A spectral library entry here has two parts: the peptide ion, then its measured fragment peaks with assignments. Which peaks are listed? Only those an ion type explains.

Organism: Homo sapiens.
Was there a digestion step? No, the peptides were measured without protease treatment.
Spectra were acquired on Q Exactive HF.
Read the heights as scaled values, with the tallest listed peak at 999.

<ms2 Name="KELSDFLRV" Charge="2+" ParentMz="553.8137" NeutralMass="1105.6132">
<masses>101.108 120.081 240.135 241.118 258.145 371.230 495.276 534.341 649.369 736.401 849.485 960.518 978.528 1106.623</masses>
<heights>11 60 54 15 22 13 14 47 24 110 282 14 253 999</heights>
<ion>"a1" "Imm-F" "b2-H2O" "b2-NH3" "b2" "b3" "b8++" "y4" "y5" "y6" "y7" "y8-H2O" "y8" "parent"</ion>
</ms2>
Probability correct: 99%